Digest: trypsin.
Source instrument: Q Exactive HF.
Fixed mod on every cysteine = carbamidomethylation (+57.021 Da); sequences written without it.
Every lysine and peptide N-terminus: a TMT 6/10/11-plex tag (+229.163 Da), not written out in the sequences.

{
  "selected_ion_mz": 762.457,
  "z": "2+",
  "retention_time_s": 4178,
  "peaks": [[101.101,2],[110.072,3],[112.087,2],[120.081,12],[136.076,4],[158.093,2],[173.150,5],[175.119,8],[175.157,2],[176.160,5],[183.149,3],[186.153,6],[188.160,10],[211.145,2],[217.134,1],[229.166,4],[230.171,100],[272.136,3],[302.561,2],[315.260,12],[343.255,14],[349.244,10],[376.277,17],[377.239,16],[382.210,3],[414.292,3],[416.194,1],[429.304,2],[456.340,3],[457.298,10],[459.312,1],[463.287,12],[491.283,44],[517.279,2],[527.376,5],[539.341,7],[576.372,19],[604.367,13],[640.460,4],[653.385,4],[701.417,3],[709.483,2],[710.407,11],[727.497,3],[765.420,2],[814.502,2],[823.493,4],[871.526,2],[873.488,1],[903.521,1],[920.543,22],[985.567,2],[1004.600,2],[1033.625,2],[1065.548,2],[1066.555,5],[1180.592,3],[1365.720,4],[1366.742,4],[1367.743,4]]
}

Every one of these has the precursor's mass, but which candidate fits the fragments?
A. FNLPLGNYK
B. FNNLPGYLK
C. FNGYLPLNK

Choice A, FNLPLGNYK. Counting the matched b and y ions gives 14 for A, 4 for B and 4 for C.

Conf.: almost certain, 99%
Explained peaks: 376.277 y1, 539.341 y2, 653.385 y3, 710.407 y4, 823.493 y5, 920.543 y6, 1033.625 y7, 377.239 b1, 491.283 b2, 604.367 b3, 701.417 b4, 814.502 b5, 871.526 b6, 985.567 b7, 903.521 y6-NH3, 349.244 a1, 463.287 a2, 576.372 a3, 183.149 internal LP-CO, 211.145 internal LP, 382.210 internal PLGN, 120.081 immonium F, 136.076 immonium Y, 230.171 whole tag